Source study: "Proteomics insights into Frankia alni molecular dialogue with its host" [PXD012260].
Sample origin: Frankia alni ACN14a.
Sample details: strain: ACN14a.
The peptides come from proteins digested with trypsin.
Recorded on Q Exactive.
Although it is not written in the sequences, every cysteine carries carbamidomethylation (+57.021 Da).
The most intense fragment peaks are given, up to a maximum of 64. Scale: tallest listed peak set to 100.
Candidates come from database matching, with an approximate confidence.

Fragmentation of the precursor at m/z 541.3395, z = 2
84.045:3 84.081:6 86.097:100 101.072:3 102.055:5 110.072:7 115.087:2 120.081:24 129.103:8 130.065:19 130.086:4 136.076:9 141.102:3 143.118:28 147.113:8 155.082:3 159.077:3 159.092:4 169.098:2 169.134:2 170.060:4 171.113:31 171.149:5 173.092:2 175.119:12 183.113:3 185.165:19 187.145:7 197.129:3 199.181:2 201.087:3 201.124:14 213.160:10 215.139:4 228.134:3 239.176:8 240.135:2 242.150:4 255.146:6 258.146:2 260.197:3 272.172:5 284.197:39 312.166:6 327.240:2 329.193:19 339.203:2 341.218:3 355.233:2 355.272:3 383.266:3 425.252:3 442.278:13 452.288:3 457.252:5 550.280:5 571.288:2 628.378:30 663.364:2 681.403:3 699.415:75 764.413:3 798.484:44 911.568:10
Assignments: y1 = 175.119 | y2 = 272.172 | y3 = 329.193 | y4 = 442.278 | y6 = 628.378 | y7 = 699.415 | y8 = 798.484 | y9 = 911.568 | b2 = 171.113 | b3 = 284.197 | b4 = 383.266 | y2-NH3 = 255.146 | y3-NH3 = 312.166 | y4-NH3 = 425.252 | y7-H2O = 681.403 | a2 = 143.118 | a4 = 355.272 | int. GP = 155.082 | int. AS = 159.077 | int. LV-CO = 185.165 | int. LV = 213.160 | int. VAS-H2O = 240.135 | int. VAS = 258.146 | immonium L/I = 86.097
Peptide candidates:
1. GLLVASVLGPR 0.99
Modifications: none
Molecular formula: C49H88N14O13
Explained intensity: 70%
Backbone bonds with an ion: 8 of 10
Source protein: Oxidoreductase (FRAAL6309, Q0RC95)
Position in protein: 260-270
Organism: Frankia alni
Neutral mass: 1080.664 Da